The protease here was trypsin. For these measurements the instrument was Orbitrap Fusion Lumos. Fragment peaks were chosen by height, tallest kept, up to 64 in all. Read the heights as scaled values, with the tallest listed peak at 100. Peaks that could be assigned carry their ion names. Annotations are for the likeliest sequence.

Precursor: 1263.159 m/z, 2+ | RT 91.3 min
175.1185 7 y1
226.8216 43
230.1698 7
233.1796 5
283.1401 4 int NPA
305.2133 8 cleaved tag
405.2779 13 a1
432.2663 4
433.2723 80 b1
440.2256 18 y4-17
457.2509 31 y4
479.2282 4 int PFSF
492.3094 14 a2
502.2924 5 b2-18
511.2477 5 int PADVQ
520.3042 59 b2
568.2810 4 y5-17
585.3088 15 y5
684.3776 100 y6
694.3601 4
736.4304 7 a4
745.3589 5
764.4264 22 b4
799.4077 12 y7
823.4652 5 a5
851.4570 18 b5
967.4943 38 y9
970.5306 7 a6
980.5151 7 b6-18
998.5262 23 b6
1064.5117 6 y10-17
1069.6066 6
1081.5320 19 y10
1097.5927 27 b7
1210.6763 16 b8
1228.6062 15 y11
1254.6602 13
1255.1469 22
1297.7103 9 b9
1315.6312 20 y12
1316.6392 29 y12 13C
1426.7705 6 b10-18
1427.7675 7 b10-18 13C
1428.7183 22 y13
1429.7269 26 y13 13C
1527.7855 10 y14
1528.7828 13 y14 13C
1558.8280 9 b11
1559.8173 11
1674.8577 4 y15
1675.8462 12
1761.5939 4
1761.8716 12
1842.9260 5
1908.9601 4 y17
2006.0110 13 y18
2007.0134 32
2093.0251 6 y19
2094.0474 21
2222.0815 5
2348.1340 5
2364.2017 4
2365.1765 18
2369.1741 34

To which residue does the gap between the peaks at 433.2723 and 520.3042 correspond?
A gap of 87.0319 fits serine (S), residue mass 87.0320.

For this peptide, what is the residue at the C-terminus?
Residue: arginine (R).

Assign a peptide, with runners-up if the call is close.
#1 (+304.21)-QSPFSFVLSFNPADVQPNAR: high

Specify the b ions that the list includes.
b1, b2, b4, b5, b6, b7, b8, b9 and b11.

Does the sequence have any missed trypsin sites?
Count: 0.

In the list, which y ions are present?
y1, y4, y5, y6, y7, y9, y10, y11, y12, y13, y14, y15, y17, y18 and y19.